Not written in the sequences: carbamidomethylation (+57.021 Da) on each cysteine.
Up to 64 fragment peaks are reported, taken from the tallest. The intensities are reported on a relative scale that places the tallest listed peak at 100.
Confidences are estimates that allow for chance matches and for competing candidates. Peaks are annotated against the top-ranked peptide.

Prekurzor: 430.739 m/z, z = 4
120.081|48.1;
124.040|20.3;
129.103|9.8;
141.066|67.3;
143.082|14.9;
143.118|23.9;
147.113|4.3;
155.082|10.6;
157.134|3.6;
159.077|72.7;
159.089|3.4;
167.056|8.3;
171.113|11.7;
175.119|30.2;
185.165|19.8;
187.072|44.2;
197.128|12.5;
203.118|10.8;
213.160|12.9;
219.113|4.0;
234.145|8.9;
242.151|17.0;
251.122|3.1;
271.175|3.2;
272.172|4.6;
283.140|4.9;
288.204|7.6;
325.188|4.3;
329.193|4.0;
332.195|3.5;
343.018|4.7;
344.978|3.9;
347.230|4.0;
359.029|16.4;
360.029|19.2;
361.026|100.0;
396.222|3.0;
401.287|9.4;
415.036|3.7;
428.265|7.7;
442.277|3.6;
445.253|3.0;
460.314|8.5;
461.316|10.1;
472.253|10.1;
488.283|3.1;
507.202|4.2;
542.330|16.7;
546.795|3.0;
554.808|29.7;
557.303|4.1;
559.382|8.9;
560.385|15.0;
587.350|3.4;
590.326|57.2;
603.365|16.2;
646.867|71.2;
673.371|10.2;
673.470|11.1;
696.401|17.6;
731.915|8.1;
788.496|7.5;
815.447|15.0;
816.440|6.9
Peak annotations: 175.119 [y1 +R]; 288.204 [y2 +L]; 401.287 [y3 +I]; 603.365 [y5 +AM]; 815.447 [y7 +PD]; 554.808 [y9++ +HR]; 590.326 [y10++ +A]; 646.867 [y11++ +L]; 696.401 [y12++ +V]; 731.915 [y13++ +A]; 488.283 [y13+++]; 187.072 [b2 +GE]; 271.175 [y2-NH3]; 159.077 [a2]; 242.151 [int(AAV)]
Peptide: GEAAVLAHRPDAMILR (99%)
Mods: none | Elemental formula: C74H126N24O21S | Explained intensity: 40% | Backbone bonds with an ion: 11 of 15 | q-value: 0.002 | Protein match: NAD-dependent epimerase/dehydratase (Pden_0492, A1AZB0) | Location: 137-152 | Observed mass: 1718.927 Da

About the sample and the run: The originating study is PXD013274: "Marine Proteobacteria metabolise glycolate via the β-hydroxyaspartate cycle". Sample organism: Paracoccus denitrificans PD1222. Conditions of this sample: strain: PD1222; material: cells; time: mid-exponential phase; extract: SDS lysate, tryptic peptides (SP3). The digesting enzyme was trypsin. Instrument used: Q Exactive.